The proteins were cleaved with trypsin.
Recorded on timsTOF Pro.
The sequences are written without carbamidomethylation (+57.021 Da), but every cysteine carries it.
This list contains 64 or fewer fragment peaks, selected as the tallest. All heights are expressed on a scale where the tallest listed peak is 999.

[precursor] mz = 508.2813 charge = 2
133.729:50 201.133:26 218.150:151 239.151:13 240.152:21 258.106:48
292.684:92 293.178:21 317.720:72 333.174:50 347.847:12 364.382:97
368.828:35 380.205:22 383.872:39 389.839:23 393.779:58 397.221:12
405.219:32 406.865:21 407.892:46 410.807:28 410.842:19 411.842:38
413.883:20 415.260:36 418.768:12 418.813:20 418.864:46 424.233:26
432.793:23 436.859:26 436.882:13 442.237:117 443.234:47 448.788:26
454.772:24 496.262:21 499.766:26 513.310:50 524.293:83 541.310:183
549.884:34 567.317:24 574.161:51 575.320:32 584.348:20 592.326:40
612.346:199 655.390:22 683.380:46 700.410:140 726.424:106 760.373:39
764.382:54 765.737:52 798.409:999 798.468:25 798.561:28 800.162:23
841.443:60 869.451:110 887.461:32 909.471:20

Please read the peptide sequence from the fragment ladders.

Precursor neutral mass is 1014.548 Da (m/z 508.2813, charge state 2+).

With water plus a proton (19.018) as the starting point, the y ladder from the C-terminus reads:
y2 218.150: +199.132 = a gap, perhaps A + K
y3 333.174: +115.024 = D
y 760.373: +427.199 = an unresolved gap
Last y -> MH+ (whole peptide): 255.18 = a gap, perhaps R + V

b ladder from the N-terminus, baseline proton = 1.007:
b 442.237: +441.230 = an unresolved gap
b 541.310: +99.073 = V
b 612.346: +71.036 = A
b 683.380: +71.034 = A
b 798.409: +115.029 = D
b 869.451: +71.042 = A
Difference between MH+ less water and the last b ion: 128.09 = K

The complement of y 760.373 lies 186.05 from b 442.237: a gap, perhaps A + D, or E + G

Together the steps give {255.18}{186.05}VAADAK, with each open stretch written as its mass.

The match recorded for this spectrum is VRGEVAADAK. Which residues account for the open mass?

255.18 Da is VR, whose residues add up to 255.170.
186.05 Da is GE, whose residues add up to 186.064.
Total: 1014.546 Da calculated, 1014.548 Da from the precursor.

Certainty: confident
Identified fragments: {"218.150": "y2", "239.151": "b2-NH3", "258.106": "internal-AAD", "333.174": "y3", "424.233": "b4-H2O", "442.237": "b4", "499.766": "p-NH3++", "513.310": "a5", "541.310": "b5", "584.348": "a6", "612.346": "b6", "655.390": "a7", "683.380": "b7", "760.373": "y8", "798.409": "b8", "869.451": "b9"}